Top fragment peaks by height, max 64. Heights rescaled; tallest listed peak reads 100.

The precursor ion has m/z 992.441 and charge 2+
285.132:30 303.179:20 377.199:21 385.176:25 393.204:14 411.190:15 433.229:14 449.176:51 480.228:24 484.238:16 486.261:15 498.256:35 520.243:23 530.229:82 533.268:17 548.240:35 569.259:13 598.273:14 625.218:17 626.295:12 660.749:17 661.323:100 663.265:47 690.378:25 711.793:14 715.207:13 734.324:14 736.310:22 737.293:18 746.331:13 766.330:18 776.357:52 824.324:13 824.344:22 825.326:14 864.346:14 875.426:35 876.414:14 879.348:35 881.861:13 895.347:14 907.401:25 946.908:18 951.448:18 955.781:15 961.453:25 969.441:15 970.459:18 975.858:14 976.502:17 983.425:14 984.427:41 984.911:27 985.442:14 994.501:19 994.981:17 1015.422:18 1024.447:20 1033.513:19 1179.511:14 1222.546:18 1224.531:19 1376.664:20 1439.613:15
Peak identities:
737.293	y5
824.344	y6
1179.511	y10
879.348	y15^2+
734.324	b6
961.453	b9
983.425	p-H2O^2+
Best match: LLC[+71.0371]GM[+15.9949]EAGVQASC[+71.0371]MQER
Probability correct: 0.90
Lower-ranked matches: none found
Chemical formula: C78H134N24O28S4
Calculated monoisotopic mass: 1982.8682 Da
Bond coverage: 6 of 16
Neutral mass: 1982.867 Da
Residues the ladder does not order: C3-E6, G8-V9, Q10-A11, C13-R17

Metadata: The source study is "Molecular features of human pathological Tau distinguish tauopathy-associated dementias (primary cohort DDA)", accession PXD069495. Origin (species): Homo sapiens. Conditions of this sample: material: cerebral cortex; clinical group: chronic traumatic encephalopathy; extract: sarkosyl-insoluble fraction. The peptides result from digestion with trypsin. Which instrument? timsTOF Pro.